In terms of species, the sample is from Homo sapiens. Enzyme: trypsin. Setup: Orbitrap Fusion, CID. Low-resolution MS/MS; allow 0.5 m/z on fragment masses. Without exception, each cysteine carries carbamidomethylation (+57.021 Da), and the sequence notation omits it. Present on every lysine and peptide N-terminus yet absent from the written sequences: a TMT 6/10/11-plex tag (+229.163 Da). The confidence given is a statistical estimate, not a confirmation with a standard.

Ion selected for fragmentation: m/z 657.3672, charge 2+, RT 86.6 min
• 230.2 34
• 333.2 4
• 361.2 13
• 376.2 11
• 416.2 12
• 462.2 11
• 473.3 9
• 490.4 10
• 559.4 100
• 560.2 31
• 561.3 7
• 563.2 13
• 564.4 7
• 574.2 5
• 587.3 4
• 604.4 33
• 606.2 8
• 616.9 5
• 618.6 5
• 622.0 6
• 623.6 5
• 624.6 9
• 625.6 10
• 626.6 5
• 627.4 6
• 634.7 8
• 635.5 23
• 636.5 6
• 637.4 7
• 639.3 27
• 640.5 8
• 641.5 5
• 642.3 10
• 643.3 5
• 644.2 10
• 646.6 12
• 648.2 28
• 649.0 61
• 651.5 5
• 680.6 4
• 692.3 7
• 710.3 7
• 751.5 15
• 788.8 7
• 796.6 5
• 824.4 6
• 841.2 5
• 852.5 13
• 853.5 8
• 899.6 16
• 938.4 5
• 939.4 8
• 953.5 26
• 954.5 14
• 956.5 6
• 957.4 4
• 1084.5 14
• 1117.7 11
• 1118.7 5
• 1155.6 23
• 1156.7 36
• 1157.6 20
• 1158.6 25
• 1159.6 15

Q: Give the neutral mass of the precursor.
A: 1312.720 Da, calculated as (m/z − 1.00728) × 2.

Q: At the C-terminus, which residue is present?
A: Lysine, written K.

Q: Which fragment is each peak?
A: {"376.2": "y1", "490.4": "y2", "604.4": "y3", "751.5": "y4", "852.5": "y5", "953.5": "y6", "361.2": "b1", "462.2": "b2", "563.2": "b3", "710.3": "b4", "824.4": "b5", "938.4": "b6", "473.3": "y2-NH3", "587.3": "y3-NH3", "692.3": "b4-H2O", "333.2": "a1", "648.2": "parent-H2O^2", "853.5": "y5 13C", "954.5": "y6 13C"}

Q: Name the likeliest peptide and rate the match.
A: MTTFNNK, 99%

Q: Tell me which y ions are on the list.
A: y1, y2, y3, y4, y5 and y6.